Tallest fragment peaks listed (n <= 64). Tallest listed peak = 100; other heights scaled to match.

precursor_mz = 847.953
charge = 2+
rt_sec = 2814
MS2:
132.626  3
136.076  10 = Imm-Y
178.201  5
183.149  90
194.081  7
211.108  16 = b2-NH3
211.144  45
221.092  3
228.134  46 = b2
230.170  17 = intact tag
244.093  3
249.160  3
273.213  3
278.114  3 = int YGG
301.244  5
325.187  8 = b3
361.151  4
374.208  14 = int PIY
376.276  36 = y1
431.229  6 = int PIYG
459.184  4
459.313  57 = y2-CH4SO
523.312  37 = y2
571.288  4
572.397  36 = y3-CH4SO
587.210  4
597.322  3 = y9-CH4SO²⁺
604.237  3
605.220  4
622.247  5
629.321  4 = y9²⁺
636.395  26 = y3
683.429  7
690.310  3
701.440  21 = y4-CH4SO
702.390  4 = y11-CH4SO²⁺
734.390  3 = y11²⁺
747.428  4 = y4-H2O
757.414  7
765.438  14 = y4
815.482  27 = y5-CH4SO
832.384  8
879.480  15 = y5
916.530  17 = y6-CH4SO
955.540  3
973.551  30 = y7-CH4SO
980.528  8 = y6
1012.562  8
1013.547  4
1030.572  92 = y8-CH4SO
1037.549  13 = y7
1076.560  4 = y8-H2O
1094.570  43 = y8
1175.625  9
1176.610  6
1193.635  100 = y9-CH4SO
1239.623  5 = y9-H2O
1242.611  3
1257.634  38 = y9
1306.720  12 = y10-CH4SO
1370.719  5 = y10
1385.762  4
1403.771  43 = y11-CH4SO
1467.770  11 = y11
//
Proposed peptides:
  VQPIYGGTNEIM[Oxidation]K[TMT6plex] - confident
PTMs: oxidation on M12 and a TMT 6/10/11-plex tag on K13 | Molecular formula: C72[13C]4H124N17[15N]O23S | Share of listed intensity explained: 76% | From protein: Long-chain specific acyl-CoA dehydrogenase, mitochondrial (Acadl, P51174) | Position in protein: 407-419 | Protein's organism: Mus musculus | Precursor neutral mass: 1693.891 Da | Stretches of unproven order: V1-Q2

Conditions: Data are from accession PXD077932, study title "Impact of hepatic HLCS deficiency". The sample was obtained from Mus musculus. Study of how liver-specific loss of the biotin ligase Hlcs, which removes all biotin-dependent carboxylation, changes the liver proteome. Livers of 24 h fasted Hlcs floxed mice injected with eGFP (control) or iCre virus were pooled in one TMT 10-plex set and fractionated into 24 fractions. Sample details: run type: fraction series; material: liver; genotype: Hlcs floxed; time: 24 h fasted; tmt mix: eGFP-injected control and iCre-injected Hlcs liver knockout; fraction: 19. The digestion used trypsin. Setup: Orbitrap Fusion Lumos, HCD.